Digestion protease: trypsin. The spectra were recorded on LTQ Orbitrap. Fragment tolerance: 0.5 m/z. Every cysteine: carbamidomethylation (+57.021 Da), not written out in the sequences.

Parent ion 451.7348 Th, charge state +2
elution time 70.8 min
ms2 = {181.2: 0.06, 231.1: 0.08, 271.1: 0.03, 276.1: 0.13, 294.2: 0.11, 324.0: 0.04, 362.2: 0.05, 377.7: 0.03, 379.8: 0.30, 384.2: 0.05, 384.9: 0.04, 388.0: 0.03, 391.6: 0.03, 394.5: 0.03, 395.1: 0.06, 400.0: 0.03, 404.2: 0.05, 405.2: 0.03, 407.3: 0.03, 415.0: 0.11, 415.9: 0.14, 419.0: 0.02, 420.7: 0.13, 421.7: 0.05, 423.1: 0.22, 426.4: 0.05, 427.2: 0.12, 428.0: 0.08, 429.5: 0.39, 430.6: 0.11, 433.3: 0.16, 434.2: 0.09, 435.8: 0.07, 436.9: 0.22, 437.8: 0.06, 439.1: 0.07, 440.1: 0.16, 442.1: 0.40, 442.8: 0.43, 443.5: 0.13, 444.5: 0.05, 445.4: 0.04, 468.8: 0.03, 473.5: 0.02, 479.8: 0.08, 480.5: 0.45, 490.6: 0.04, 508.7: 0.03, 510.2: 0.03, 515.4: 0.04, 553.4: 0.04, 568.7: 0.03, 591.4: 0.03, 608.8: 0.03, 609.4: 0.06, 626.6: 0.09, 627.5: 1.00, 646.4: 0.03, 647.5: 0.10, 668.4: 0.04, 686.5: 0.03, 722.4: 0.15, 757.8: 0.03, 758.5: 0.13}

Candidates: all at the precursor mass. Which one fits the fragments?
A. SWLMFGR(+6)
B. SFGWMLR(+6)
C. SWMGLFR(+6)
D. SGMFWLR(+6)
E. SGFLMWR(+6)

Answer: D

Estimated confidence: 0.99
Peak assignments: 181.2 -> y1; 276.1 -> b3; 294.2 -> y2; 379.8 -> y5++; 423.1 -> b4; 442.8 -> p-H2O++; 480.5 -> y3; 591.4 -> b5-H2O; 627.5 -> y4; 722.4 -> b6; 758.5 -> y5